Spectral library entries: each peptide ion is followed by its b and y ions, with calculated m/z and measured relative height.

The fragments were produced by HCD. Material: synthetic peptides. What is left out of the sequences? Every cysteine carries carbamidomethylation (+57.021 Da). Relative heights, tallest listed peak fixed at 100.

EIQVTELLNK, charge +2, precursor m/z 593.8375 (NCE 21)
147.113=6 = y1
243.134=18 = b2
261.156=20 = y2
359.211=1 = y6^2
371.193=21 = b3
374.240=14 = y3
470.261=10 = b4
472.774=46 = y8^2
487.324=15 = y4
529.316=3 = y9^2
571.309=4 = b5
616.366=24 = y5
717.414=100 = y6
813.435=3 = b7
816.483=52 = y7
926.519=4 = b8
944.541=38 = y8

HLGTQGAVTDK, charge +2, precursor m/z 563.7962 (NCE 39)
147.113=35 = y1
251.150=100 = b2
262.140=35 = y2
297.653=7 = b6^2
308.172=6 = b3
333.172=2 = b7^2
363.187=47 = y3
409.219=4 = b4
433.230=1 = b9^2
462.256=19 = y4
533.293=6 = y5
537.278=5 = b5
590.314=19 = y6
594.299=20 = b6
665.337=35 = b7
718.373=6 = y7
764.405=12 = b8
819.421=6 = y8
865.453=2 = b9
876.442=51 = y9
980.480=5 = b10
989.526=20 = y10

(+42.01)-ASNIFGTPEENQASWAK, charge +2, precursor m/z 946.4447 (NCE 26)
147.113=8 = y1
201.087=3 = b2
218.150=9 = y2
315.130=67 = b3
404.229=7 = y3
428.214=84 = b4
491.261=10 = y4
562.298=5 = y5
575.282=22 = b5
580.273=5 = y10^2
632.304=10 = b6
690.357=3 = y6
732.841=3 = y13^2
733.352=15 = b7
804.400=5 = y7
933.442=3 = y8
1159.538=100 = y10
1260.585=11 = y11
1317.607=36 = y12
1464.675=33 = y13

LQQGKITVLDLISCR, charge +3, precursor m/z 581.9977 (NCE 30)
175.119=8 = y1
242.150=46 = b2
268.136=2 = y4^2
324.679=3 = y5^2
335.150=9 = y2
370.208=8 = b3
385.232=5 = b7^2
422.182=91 = y3
434.766=6 = b8^2
438.734=3 = y7^2
491.308=3 = b9^2
535.266=95 = y4
548.822=21 = b10^2
555.325=6 = b5
605.364=2 = b11^2
648.350=57 = y5
659.382=3 = y11^2
668.409=10 = b6
687.892=7 = y12^2
751.922=16 = y13^2
763.377=100 = y6
769.457=15 = b7
815.951=2 = y14^2
868.525=26 = b8
876.461=44 = y7
975.529=10 = y8
981.609=3 = b9
1076.577=18 = y9
1096.636=16 = b10
1189.661=8 = y10
1209.720=4 = b11

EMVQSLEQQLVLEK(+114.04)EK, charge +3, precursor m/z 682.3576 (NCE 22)
147.113=11 = y1
261.090=21 = b2
276.155=4 = y2
360.159=6 = b3
380.714=8 = y5^2
430.248=6 = y6^2
518.293=14 = y3
614.848=5 = y9^2
647.336=21 = y4
679.370=20 = y10^2
735.912=21 = y11^2
760.420=50 = y5
779.428=100 = y12^2
843.457=70 = y13^2
859.488=48 = y6
892.991=58 = y14^2
972.572=18 = y7
1073.493=9 = b9
1100.631=8 = y8
1186.577=5 = b10

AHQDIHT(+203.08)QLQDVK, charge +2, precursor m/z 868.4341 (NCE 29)
147.113=8 = y1
209.103=100 = b2
246.181=60 = y2
337.162=29 = b3
361.208=26 = y3
452.189=36 = b4
489.267=8 = y4
565.273=33 = b5
702.332=28 = b6
1171.595=9 = y8

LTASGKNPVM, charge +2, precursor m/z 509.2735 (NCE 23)
150.058=28 = y1
215.139=61 = b2
249.127=2 = y2
286.176=2 = b3
336.687=3 = b7^2
346.180=8 = y3
373.208=7 = b4
385.214=92 = b8^2
402.208=5 = y8^2
434.748=55 = b9^2
452.731=7 = y9^2
460.222=4 = y4
558.325=4 = b6
588.317=2 = y5
645.339=20 = y6
672.367=46 = b7
732.371=37 = y7
769.420=3 = b8
803.408=100 = y8
868.489=29 = b9
904.456=12 = y9

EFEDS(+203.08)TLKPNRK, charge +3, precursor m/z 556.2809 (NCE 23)
277.118=16 = b2
514.310=39 = y4
573.828=6 = y8^2
631.341=18 = y9^2
642.405=11 = y5
695.862=100 = y10^2
769.396=5 = y11^2

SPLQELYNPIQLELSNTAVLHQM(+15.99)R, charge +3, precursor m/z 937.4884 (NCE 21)
426.235=40 = b4
555.277=40 = b5
668.361=40 = b6
831.425=40 = b7
933.499=60 = y16^2
990.520=80 = y17^2
1072.052=100 = y18^2
1128.594=60 = y19^2
1193.115=60 = y20^2
1257.145=20 = y21^2

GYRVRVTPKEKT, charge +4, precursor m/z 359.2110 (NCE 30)
120.066=20 = y1
221.092=3 = b2
248.160=11 = y2
278.164=3 = b7^3
301.679=8 = y5^2
316.685=30 = b5^2
353.217=5 = y9^3
366.219=13 = b6^2
377.193=15 = b3
396.228=14 = b10^3
416.743=100 = b7^2
438.926=35 = b11^3
465.269=5 = b8^2
505.298=9 = y4
529.322=44 = y9^2
593.838=26 = b10^2
602.351=11 = y5

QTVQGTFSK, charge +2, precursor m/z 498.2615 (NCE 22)
147.113=9 = y1
230.114=17 = b2
234.145=16 = y2
329.182=18 = b3
334.174=18 = y6^2
381.213=12 = y3
383.708=19 = y7^2
457.241=2 = b4
482.261=8 = y4
539.282=100 = y5
667.341=48 = y6
766.409=34 = y7
849.410=5 = b8
867.457=7 = y8